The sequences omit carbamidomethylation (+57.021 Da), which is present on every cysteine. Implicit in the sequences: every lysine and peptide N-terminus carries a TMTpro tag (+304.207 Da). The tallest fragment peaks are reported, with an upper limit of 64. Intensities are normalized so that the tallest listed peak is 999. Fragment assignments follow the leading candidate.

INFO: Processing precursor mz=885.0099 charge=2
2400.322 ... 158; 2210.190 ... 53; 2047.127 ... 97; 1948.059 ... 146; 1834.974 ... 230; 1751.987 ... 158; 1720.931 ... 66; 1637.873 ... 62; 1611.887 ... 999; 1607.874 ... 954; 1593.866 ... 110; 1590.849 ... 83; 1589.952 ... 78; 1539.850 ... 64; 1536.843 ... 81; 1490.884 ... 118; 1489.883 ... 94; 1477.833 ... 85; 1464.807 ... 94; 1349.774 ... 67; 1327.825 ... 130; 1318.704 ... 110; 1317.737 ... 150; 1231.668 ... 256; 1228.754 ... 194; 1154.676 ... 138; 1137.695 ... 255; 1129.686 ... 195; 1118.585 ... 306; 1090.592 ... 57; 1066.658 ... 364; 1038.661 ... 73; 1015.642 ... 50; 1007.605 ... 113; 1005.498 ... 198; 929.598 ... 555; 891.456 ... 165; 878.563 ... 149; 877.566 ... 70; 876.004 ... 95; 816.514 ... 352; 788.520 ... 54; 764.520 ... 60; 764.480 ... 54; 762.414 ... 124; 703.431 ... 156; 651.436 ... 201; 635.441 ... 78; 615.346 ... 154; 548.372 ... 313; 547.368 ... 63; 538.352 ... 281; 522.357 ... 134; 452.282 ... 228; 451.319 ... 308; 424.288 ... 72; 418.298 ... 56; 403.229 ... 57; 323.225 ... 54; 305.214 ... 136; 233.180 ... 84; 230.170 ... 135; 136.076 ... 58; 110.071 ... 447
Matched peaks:
y(1) +K 451.319
y(2) +S 538.352
y(3) +L 651.436
y(4) +L 764.520
y(5) +N 878.563
y(6) +E 1007.605
y(7) +F 1154.676
y(8) +Y 1317.737
b(1) +F 452.282
b(2) +Y 615.346
b(3) +F 762.414
b(4) +E 891.456
b(5) +N 1005.498
b(6) +L 1118.585
b(7) +L 1231.668
b(8) +S 1318.704
a(1) 424.288
a(6) 1090.592
parent-H2O 2+ 876.004
immonium Y 136.076
whole tag 305.214
Ranked matches:
1. FYFENLLSK	0.99
Modified residues: only the fixed ones; Monoisotopic mass: 1768.0057 Da; Matched intensity: 30%; Bond coverage: 8 of 8; Precursor neutral mass: 1768.005 Da; Residues whose order the peaks leave open: none

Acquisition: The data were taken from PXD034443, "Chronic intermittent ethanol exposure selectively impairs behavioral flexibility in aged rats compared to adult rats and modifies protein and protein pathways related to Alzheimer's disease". The sample was sourced from Rattus norvegicus. The sample: material: hippocampus; time: aged (70 weeks old at start); tmt mix: ethanol gavage and water gavage rats; fraction: 21. The digestion used trypsin. Tandem mass spectra were obtained on Q Exactive HF.